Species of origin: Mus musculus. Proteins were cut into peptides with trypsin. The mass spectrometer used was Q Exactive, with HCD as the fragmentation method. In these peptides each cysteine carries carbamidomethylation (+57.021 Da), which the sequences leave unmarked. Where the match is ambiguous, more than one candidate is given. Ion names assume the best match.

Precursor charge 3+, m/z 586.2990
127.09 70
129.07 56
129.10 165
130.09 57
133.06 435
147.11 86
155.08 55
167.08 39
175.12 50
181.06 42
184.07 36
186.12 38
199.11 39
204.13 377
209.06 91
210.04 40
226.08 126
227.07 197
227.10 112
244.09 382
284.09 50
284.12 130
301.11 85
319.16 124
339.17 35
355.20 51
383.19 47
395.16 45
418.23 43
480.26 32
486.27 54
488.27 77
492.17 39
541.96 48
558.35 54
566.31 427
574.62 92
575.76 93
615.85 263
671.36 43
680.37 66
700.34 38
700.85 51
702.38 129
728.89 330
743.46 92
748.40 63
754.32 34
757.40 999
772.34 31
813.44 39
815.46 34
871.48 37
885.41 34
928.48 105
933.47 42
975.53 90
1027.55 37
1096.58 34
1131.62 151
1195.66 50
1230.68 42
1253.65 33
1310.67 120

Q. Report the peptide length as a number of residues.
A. Its length is 17 residues.

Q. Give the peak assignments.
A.
147.11: y1
204.13: y2
319.16: y3
418.23: y4
975.53: y9
488.27: y9++
1131.62: y11
566.31: y11++
1230.68: y12
615.85: y12++
680.37: y13++
728.89: y14++
486.27: y14+++
757.40: y15++
244.09: b2
301.11: b3
129.10: y1-H2O
130.09: y1-NH3
186.12: y2-H2O
671.36: y13-H2O++
748.40: y15-H2O++
226.08: b2-H2O
227.07: b2-NH3
284.09: b3-NH3
127.09: int GP-CO
155.08: int GP
199.11: int PE-CO
227.10: int PE
284.12: int GPE
383.19: int GPEV

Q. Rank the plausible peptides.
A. DQGPEVGVSNRSLVDGK (prob. 99%)